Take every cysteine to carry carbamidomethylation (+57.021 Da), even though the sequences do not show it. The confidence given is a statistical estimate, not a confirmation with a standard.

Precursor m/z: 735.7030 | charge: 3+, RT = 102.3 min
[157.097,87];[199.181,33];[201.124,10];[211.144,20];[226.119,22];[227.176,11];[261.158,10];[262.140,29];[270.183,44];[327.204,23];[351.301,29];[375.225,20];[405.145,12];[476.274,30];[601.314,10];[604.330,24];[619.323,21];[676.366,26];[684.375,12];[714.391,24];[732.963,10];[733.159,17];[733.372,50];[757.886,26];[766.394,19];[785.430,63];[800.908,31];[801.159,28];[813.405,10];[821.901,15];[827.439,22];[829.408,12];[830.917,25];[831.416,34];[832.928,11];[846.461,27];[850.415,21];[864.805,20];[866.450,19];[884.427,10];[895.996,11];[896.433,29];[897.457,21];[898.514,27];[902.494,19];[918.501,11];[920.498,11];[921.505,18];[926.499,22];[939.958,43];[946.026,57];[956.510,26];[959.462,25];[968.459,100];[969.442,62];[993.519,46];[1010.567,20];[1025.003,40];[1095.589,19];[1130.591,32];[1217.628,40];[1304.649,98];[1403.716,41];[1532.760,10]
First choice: (carb)-LLGSMEQVSSHFLEQTLDK - 99%
Formula: C95H153N25O33S | Precursor mass error: +4.0 ppm | Observed mass: 2204.087 Da | Order not fixed by the main ion series: D18-K19
Fragment ions:
[157.097,87] <b1>;[199.181,33] <?>;[201.124,10] <?>;[211.144,20] <?>;[226.119,22] <?>;[227.176,11] <?>;[261.158,10] <int FL>;[262.140,29] <y2>;[270.183,44] <b2>;[327.204,23] <b3>;[351.301,29] <?>;[375.225,20] <y3>;[405.145,12] <int GSME>;[476.274,30] <y4>;[601.314,10] <?>;[604.330,24] <y5>;[619.323,21] <?>;[676.366,26] <?>;[684.375,12] <?>;[714.391,24] <?>;[732.963,10] <?>;[733.159,17] <?>;[733.372,50] <y6>;[757.886,26] <y13-17^2>;[766.394,19] <y13^2>;[785.430,63] <?>;[800.908,31] <?>;[801.159,28] <?>;[813.405,10] <?>;[821.901,15] <y14-18^2>;[827.439,22] <?>;[829.408,12] <?>;[830.917,25] <y14^2>;[831.416,34] <y14^2+i>;[832.928,11] <?>;[846.461,27] <y7>;[850.415,21] <?>;[864.805,20] <?>;[866.450,19] <?>;[884.427,10] <b8-17>;[895.996,11] <?>;[896.433,29] <y15^2>;[897.457,21] <?>;[898.514,27] <?>;[902.494,19] <?>;[918.501,11] <?>;[920.498,11] <?>;[921.505,18] <?>;[926.499,22] <?>;[939.958,43] <y16^2>;[946.026,57] <?>;[956.510,26] <?>;[959.462,25] <y17-18^2>;[968.459,100] <y17^2>;[969.442,62] <?>;[993.519,46] <y8>;[1010.567,20] <?>;[1025.003,40] <y18^2>;[1095.589,19] <?>;[1130.591,32] <y9>;[1217.628,40] <y10>;[1304.649,98] <y11>;[1403.716,41] <y12>;[1532.760,10] <?>

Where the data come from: The sample was sourced from Homo sapiens. Experimental condition: strain: U2OS; treatment: hydroxyurea; time: 24 h; extract: His10-SUMO-2 conjugate purification (denaturing). Digestion enzyme: trypsin. Fragment ions were generated by HCD.